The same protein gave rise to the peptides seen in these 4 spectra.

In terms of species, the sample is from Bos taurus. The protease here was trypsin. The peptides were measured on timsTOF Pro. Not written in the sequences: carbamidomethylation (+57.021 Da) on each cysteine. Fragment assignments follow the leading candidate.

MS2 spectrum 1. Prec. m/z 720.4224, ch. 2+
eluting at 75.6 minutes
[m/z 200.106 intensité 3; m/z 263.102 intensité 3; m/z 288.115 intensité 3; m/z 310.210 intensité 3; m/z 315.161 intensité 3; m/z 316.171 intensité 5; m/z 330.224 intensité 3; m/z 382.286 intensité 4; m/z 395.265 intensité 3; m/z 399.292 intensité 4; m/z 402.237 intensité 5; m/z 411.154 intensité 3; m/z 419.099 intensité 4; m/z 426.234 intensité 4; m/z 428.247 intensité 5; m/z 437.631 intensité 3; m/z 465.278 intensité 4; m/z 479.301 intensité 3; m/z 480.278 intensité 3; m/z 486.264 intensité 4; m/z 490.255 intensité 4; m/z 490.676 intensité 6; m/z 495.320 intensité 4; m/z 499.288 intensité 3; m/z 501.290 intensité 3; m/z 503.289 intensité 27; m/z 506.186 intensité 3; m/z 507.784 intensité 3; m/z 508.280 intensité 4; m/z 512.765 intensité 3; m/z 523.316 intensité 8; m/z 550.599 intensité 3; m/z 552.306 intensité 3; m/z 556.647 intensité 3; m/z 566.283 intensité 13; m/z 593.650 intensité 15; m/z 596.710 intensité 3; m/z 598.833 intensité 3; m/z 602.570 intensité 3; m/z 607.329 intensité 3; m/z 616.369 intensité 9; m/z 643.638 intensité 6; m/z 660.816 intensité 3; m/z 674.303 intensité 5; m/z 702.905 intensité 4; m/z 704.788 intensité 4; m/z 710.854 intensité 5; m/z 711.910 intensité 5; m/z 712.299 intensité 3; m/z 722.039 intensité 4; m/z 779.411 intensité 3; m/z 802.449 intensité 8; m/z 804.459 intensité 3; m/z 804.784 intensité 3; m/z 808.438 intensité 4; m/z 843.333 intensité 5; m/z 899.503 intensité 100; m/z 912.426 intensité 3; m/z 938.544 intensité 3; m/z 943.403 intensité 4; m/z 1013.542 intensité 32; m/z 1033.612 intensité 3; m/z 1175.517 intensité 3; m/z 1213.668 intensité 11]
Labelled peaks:
b_3-H2O	310.210
int TVN	315.161
y_3	402.237
int LTVN	428.247
y_4-NH3	486.264
y_4	503.289
b_5-H2O	523.316
y_10^2	607.329
y_5	616.369
p-NH3^2	711.910
y_6	802.449
y_7	899.503
y_8	1013.542
y_10	1213.668
Putative peptide: LLTVNPWLTQVR
How sure: 99%
Alternatives: n/a

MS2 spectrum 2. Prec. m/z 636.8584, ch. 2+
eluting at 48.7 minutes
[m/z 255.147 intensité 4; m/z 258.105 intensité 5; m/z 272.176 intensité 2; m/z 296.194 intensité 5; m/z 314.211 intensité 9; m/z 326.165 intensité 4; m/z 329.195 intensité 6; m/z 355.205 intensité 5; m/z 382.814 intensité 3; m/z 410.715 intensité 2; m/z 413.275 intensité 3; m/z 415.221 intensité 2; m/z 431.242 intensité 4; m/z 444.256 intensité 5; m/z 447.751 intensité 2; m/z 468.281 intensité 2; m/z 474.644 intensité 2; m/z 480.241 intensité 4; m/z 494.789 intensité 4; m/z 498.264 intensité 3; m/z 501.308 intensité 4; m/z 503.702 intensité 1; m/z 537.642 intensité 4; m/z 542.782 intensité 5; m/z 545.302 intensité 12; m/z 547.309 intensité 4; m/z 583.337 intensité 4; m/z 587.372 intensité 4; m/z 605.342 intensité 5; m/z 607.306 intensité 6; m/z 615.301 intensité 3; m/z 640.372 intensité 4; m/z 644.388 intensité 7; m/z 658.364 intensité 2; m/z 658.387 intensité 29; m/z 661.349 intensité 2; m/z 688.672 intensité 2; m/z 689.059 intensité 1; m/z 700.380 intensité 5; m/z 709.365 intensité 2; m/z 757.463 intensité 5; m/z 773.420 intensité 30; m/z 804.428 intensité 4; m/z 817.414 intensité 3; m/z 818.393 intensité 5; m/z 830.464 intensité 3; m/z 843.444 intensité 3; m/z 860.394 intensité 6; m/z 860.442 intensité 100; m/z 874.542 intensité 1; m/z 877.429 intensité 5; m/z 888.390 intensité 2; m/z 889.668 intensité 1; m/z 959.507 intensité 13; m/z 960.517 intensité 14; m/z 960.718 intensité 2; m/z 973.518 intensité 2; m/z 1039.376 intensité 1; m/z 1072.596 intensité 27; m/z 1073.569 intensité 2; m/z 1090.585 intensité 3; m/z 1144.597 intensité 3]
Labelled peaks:
y_2-NH3	255.147
y_2	272.176
b_3-H2O	296.194
b_3	314.211
y_3-H2O	355.205
b_4	413.275
y_4	444.256
y_5	545.302
y_6-H2O	640.372
y_6	658.387
y_7	773.420
y_8	860.442
y_9	959.507
y_9 13C	960.517
y_10	1072.596
Putative peptide: TVLVSDITATPR
How sure: 99%
Alternatives: n/a

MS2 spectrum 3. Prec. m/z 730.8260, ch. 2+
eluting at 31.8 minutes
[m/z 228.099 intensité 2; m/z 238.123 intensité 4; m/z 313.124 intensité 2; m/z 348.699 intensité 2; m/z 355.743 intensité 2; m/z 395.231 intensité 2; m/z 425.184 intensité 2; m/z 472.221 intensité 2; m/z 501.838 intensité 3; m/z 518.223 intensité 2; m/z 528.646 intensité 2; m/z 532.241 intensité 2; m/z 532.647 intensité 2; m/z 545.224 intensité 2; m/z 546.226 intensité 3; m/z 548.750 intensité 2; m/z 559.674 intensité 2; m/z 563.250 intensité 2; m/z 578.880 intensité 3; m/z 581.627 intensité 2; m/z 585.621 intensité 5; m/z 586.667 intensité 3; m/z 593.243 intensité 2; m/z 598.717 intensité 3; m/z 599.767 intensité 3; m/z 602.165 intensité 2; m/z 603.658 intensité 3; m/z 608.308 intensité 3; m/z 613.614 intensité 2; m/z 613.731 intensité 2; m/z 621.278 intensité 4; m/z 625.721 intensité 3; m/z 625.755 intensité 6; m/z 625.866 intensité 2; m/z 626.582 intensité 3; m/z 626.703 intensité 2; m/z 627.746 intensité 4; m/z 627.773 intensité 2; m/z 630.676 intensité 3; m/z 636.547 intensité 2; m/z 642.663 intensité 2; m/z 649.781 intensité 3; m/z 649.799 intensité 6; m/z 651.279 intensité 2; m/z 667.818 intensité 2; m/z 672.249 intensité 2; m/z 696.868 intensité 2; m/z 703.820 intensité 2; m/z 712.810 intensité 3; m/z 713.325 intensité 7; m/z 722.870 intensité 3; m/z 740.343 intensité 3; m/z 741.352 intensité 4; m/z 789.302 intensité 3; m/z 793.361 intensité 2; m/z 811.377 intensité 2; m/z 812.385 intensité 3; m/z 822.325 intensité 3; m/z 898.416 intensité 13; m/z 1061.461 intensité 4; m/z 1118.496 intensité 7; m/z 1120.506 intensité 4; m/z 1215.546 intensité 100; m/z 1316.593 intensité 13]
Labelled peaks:
b_3-H2O	228.099
y_3	395.231
b_6	563.250
y_11-NH3^2	599.767
y_5-H2O	621.278
y_12-H2O^2	649.799
y_6	740.343
y_7-H2O	793.361
y_7	811.377
y_8	898.416
y_9	1061.461
y_10	1118.496
y_11	1215.546
y_12	1316.593
Putative peptide: GSTPGYSATEDTFK
How sure: 99%
Alternatives: n/a

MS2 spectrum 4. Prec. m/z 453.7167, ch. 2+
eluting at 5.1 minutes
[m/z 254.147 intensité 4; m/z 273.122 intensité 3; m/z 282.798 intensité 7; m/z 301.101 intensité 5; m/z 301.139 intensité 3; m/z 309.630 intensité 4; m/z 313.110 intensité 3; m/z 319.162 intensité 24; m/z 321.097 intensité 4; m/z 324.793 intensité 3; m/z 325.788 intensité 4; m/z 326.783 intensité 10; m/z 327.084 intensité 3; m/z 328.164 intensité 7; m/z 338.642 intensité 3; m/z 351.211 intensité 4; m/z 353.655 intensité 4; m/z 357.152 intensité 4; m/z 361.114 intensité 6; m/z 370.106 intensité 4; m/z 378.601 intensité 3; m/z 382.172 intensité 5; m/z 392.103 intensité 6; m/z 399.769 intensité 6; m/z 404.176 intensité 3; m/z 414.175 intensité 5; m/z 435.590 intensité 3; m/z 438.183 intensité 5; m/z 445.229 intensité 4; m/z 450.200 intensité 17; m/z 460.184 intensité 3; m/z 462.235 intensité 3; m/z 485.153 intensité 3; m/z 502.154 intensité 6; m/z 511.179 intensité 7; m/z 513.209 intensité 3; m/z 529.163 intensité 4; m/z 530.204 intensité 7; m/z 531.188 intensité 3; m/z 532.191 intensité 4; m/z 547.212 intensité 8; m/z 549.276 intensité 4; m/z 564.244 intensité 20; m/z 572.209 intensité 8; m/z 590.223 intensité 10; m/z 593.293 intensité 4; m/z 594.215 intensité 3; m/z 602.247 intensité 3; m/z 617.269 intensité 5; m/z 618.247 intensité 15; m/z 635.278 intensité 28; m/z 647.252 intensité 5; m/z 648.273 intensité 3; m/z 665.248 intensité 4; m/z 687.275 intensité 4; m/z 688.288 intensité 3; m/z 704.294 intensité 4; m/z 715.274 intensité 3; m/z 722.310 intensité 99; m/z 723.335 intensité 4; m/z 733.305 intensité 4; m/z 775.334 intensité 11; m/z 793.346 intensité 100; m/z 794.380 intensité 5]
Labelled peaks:
b_3-H2O	254.147
y_6-NH3^2	309.630
y_3	319.162
int NMD	361.114
y_4	450.200
y_5-NH3	547.212
y_5	564.244
y_6-H2O	617.269
y_6-NH3	618.247
y_6	635.278
y_7-H2O	704.294
y_7	722.310
y_8-H2O	775.334
y_8	793.346
Putative peptide: IASANMDGK
How sure: 99%
Alternatives: n/a

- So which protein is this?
  Low-density lipoprotein receptor-related protein 2 (LRP2, F1N6H1).